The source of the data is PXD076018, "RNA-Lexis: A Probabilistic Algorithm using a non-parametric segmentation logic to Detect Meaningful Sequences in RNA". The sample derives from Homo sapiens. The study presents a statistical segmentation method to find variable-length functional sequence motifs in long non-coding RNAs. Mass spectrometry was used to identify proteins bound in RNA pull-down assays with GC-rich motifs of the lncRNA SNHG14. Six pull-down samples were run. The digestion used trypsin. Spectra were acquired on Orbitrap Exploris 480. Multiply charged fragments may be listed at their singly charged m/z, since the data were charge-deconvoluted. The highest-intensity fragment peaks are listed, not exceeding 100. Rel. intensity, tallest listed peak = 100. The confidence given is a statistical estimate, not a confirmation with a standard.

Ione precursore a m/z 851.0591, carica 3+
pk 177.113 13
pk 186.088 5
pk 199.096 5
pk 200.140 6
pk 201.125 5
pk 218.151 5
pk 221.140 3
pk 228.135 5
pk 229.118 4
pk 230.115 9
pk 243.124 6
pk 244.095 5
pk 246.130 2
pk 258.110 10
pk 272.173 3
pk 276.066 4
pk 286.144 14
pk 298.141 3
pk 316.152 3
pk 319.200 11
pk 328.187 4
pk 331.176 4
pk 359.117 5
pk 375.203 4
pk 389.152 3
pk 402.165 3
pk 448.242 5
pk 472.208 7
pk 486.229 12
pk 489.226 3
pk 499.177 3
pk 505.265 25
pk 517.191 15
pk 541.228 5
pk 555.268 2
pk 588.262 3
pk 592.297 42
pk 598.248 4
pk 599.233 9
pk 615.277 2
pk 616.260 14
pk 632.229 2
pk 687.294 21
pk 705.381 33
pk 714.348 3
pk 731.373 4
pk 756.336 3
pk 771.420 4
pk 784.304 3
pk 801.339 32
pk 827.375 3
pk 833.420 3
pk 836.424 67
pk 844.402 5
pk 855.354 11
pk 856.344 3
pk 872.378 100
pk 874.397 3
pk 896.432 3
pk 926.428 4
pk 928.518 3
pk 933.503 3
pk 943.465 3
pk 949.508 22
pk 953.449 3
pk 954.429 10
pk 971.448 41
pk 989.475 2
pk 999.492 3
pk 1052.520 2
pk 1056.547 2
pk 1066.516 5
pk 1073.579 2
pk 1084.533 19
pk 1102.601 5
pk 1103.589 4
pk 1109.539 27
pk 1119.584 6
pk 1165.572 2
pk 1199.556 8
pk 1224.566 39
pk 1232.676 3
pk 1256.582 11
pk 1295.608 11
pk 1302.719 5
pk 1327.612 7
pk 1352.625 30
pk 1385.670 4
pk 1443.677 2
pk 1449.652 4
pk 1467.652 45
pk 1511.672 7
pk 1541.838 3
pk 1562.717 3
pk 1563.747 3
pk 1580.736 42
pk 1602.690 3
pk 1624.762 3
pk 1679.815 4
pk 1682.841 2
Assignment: AE[+57.0215]GSDVANAVLDGADC[+57.0215]IMLSGETAK [45%]; else [+57.0215]-AEGSDVANAVLDGADC[+57.0215]IMLSGETAK [5%]
Too few site-determining ions to place the modification firmly.
Labelled peaks under the best match: 218.151 [y2] | 319.200 [y3] | 448.242 [y4] | 505.265 [y5] | 592.297 [y6] | 705.381 [y7] | 836.424 [y8] | 949.508 [y9] | 1109.539 [y10] | 555.268 [y10 2+] | 1224.566 [y11] | 1295.608 [y12] | 1352.625 [y13] | 1467.652 [y14] | 1580.736 [y15] | 1679.815 [y16] | 258.110 [b2] | 402.165 [b4] | 517.191 [b5] | 616.260 [b6] | 687.294 [b7] | 801.339 [b8] | 872.378 [b9] | 971.448 [b10] | 1084.533 [b11] | 1199.556 [b12] | 1256.582 [b13] | 1327.612 [b14] | 1602.690 [b16] | 200.140 [y2-H2O] | 201.125 [y2-NH3] | 1449.652 [y14-H2O] | 1562.717 [y15-H2O] | 499.177 [b5-H2O] | 598.248 [b6-H2O] | 855.354 [b9-NH3] | 954.429 [b10-NH3] | 1066.516 [b11-H2O] | 230.115 [a2] | 588.262 [a6] | 186.088 [int AN] | 229.118 [int LD] | 244.095 [int E[+57.0215]G] | 276.066 [int DC[+57.0215]] | 286.144 [int DVA] | 328.187 [int VLD] | 389.152 [int DC[+57.0215]I]